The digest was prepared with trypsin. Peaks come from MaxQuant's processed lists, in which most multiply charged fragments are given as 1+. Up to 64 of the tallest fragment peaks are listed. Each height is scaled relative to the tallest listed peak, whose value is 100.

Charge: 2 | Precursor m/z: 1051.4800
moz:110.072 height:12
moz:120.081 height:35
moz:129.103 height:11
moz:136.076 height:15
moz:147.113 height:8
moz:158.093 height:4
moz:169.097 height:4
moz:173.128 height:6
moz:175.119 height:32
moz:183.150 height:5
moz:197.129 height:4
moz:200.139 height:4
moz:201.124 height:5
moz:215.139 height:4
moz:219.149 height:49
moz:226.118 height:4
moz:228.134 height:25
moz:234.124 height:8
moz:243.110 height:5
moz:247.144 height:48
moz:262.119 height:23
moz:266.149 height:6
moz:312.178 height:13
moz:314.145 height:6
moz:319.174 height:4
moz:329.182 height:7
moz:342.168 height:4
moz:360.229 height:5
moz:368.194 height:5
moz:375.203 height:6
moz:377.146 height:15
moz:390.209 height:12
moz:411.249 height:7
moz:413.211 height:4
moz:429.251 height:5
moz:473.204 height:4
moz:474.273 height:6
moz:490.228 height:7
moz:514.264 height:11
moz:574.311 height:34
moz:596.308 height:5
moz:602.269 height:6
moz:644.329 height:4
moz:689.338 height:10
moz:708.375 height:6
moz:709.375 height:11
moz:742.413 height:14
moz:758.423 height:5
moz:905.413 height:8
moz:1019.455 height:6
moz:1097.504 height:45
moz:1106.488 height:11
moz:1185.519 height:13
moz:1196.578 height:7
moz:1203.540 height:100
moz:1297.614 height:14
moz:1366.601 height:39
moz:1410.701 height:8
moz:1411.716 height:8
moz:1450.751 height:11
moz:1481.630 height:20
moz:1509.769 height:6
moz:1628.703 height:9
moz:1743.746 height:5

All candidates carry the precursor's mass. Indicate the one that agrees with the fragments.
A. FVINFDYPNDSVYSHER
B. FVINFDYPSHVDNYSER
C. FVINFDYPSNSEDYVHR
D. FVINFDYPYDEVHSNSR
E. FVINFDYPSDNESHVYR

Selected: C, FVINFDYPSNSEDYVHR. Per candidate, the matched b and y ions number 10 for A, 11 for B, 16 for C, 10 for D and 12 for E.

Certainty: confident, 99%
Annotated peaks: 1203.540 y10 | 219.149 a2 | 247.144 b2 | 1366.601 y11 | 120.081 imm(F) | 574.311 y4 | 175.119 y1 | 228.134 int IN | 262.119 int NF | 1481.630 y12 | 377.146 int NFD | 136.076 imm(Y) | 312.178 y2 | 1185.519 y10-H2O | 110.072 imm(H) | 1106.488 y9 | 689.338 y5 | 1628.703 y13 | 905.413 y7 | 234.124 int NF-CO | 490.228 int INFD | 411.249 y3 | 602.269 y10 2+ | 1019.455 y8 | 375.203 int INF | 474.273 b4 | 360.229 b3 | 200.139 int IN-CO | 158.093 y1-NH3